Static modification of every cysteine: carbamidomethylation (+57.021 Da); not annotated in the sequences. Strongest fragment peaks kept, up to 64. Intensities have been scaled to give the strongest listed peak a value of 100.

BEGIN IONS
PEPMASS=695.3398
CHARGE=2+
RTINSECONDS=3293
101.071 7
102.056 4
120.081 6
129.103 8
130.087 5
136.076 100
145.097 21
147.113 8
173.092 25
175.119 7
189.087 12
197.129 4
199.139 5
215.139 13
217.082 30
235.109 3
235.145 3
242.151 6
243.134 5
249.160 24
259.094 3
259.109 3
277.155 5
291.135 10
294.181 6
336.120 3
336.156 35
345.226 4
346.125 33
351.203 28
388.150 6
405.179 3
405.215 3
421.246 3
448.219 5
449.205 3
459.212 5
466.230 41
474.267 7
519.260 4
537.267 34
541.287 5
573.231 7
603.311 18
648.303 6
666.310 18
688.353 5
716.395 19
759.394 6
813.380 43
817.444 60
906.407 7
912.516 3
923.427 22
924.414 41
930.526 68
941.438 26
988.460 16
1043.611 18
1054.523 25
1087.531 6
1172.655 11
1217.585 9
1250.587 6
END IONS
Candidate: TAYIQFEADGFK
Estimated probability: 99%
Molecular formula: C65H92N14O20; Monoisotopic mass: 1388.6612 Da; Share of listed intensity explained: 56%; Bond coverage: 10 of 11; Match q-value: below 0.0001; From protein: META domain-containing protein (FUT82_14240, A0A0B7GWS9); Residues: 136-147; Measured neutral mass: 1388.665 Da; Order not shown by the fragments: T1-A2
What each peak is: {"y1": 147.113, "y2": 294.181, "y3": 351.203, "y4": 466.230, "y5": 537.267, "y6": 666.310, "y7": 813.380, "y8": 941.438, "y9": 1054.523, "y10": 1217.585, "b2": 173.092, "b3": 336.156, "y1-H2O": 129.103, "y1-NH3": 130.087, "y2-NH3": 277.155, "y4-H2O": 448.219, "y4-NH3": 449.205, "y5-H2O": 519.260, "y6-H2O": 648.303, "y8-H2O": 923.427, "y8-NH3": 924.414, "a2": 145.097, "int. AY": 235.109, "int. IQ": 242.151, "int. QFE": 405.179, "int. YIQ": 405.215, "Q immonium": 101.071, "E immonium": 102.056, "F immonium": 120.081, "Y immonium": 136.076}
Apparently also in the isolation window: SEEILTIEEVAR [z=2] - y1 175.119, b2 217.082, y3 345.226, b3 346.125, b4 459.212, y4 474.267, y5 603.311, y6 716.395, y7 817.444, y8 930.526, y9 1043.611, y10 1172.655

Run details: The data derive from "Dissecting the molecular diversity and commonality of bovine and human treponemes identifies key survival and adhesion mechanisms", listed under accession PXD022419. Experimental condition: organism: Treponema phagedenis; material: cell pellet. The proteins had been digested by trypsin. The peptides were measured on Q Exactive.